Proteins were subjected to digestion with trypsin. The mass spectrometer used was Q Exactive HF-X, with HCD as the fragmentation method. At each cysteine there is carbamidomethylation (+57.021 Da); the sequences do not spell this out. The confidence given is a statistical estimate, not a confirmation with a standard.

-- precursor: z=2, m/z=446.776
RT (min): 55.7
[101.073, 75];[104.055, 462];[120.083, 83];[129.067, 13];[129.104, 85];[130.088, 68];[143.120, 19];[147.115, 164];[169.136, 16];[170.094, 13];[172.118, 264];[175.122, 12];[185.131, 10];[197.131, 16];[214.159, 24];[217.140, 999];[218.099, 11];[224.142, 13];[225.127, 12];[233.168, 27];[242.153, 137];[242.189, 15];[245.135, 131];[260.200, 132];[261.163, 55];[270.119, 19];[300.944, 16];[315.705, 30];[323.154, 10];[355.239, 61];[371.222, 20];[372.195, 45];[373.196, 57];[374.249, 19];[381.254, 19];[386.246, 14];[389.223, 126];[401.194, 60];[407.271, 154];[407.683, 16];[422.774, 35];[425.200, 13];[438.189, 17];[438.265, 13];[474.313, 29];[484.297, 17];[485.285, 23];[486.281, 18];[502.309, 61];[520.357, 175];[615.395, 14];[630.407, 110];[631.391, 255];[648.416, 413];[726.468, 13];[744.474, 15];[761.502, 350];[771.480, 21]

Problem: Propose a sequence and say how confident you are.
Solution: MLQLFLK
Confidence in the match: 0.99
Next best: none found

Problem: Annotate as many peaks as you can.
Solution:
- a2, 217.140
- M immonium, 104.055
- y5, 648.416
- y6, 761.502
- y5-NH3, 631.391
- y4, 520.357
- y1, 147.115
- y3, 407.271
- internal-LQ, 242.153
- y2, 260.200
- b2, 245.135
- internal-QLF, 389.223
- y1-H2O, 129.104
- F immonium, 120.083
- Q immonium, 101.073
- y1-NH3, 130.088
- internal-LQLF, 502.309
- internal-LQL, 355.239
- b3, 373.196
- internal-LF, 261.163
- internal-LF-CO, 233.168
- internal-LQ-CO, 214.159
- y6++, 381.254
- internal-LFL, 374.249
- b4, 486.281
- y6-NH3, 744.474
- y2-H2O, 242.189
- parent-NH3++, 438.265